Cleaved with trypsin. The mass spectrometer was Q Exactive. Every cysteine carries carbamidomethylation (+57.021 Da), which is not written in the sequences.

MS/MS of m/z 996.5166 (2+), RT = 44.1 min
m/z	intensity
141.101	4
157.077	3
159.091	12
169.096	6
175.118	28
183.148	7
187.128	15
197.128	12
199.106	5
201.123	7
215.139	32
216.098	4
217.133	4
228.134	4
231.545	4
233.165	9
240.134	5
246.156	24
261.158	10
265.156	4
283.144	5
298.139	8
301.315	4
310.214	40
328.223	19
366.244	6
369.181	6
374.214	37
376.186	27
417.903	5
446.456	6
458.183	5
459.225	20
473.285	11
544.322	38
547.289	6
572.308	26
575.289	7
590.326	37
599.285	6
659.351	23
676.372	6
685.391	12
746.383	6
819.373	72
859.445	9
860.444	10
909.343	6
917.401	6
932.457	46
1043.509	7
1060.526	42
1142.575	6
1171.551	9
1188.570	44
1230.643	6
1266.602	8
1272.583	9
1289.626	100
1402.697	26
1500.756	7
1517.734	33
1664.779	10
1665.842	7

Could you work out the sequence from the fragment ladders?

In neutral form, the 2+ precursor at m/z 996.5166 has a mass of 1991.019 Da.

y ladder (C-terminus first), start = water + proton (19.018):
y1 175.118: +156.100 = R
y2 246.156: +71.038 = A
y3 374.214: +128.058 = Q
y4 473.285: +99.071 = V
y5 544.322: +71.037 = A
y6 659.351: +115.029 = D
y7 819.373: +160.022 = C(+57.02)
y8 932.457: +113.084 = L/I
y9 1060.526: +128.069 = Q
y10 1188.570: +128.044 = Q
y11 1289.626: +101.056 = T
y12 1402.697: +113.071 = L/I
y13 1517.734: +115.037 = D
Taking the last y ion from MH+ leaves 474.29 = an open gap

b ladder as read from the N-terminus, with a proton (1.007) as the base:
b2 215.139: +214.132 = tentatively L/I + T, order unknown
b3 328.223: +113.084 = L/I
b5 590.326: +262.103 = tentatively D + F, order unknown

Joining the ladders at b 328.223 and y 1517.734: 147.08 = F

So far the sequence reads [214.132]LFDLTQQLCDAVQAR, with masses in place of the unread parts. L = Leu or Ile.

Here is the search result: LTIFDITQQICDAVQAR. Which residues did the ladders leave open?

- LT: calculated 214.132, observed 214.132
Peptide mass: 1991.015 Da (calculated).

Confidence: confident, 99%
Fragment annotation:
- 175.118: y(1)+
- 197.128: b(2)-H2O+
- 215.139: b(2)+
- 228.134: internal VQ
- 233.165: internal IF-CO
- 246.156: y(2)+
- 261.158: internal IF
- 310.214: b(3)-H2O+
- 328.223: b(3)+
- 374.214: y(3)+
- 376.186: internal IFD
- 473.285: y(4)+
- 544.322: y(5)+
- 572.308: b(5)-H2O+
- 590.326: b(5)+
- 659.351: y(6)+
- 685.391: b(6)-H2O+
- 819.373: y(7)+
- 932.457: y(8)+
- 1043.509: y(9)-NH3+
- 1060.526: y(9)+
- 1171.551: y(10)-NH3+
- 1188.570: y(10)+
- 1272.583: y(11)-NH3+
- 1289.626: y(11)+
- 1402.697: y(12)+
- 1517.734: y(13)+
- 1664.779: y(14)+